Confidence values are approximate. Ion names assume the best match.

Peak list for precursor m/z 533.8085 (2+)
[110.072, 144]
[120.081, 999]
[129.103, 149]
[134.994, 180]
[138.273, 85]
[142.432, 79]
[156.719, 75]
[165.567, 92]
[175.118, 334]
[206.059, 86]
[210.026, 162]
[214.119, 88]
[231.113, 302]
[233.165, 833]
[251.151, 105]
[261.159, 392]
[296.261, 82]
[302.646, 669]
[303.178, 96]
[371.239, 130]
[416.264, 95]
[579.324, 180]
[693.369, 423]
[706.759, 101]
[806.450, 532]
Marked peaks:
175.118: y1 +R
303.178: y2 +Q
416.264: y3 +I
579.324: y4 +Y
693.369: y5 +N
806.450: y6 +L
261.159: b2 +LF
233.165: a2
120.081: immonium F
Peptide: LFLNYIQR
Assignment confidence: 0.99
Modified residues: none; Molecular formula: C51H79N13O12; Theoretical neutral mass: 1065.5971 Da; Mass error: +5.0 ppm; Explained intensity: 61%; Cleavages seen: 6 of 7; Source protein: Chloroplast inner envelope protein (LOC104583675, A0A2K2D022); Location: 754-761; Observed mass: 1065.602 Da; Order not fixed by the main ion series: L1-F2

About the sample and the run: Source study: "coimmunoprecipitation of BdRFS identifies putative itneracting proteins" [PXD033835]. In terms of species, the sample is from Brachypodium distachyon. Recorded for this sample: material: leaf; health: healthy; extract: co-immunoprecipitation eluate, in-gel trypsin digest. Protease used: trypsin. Run on Q Exactive HF, fragmented with HCD.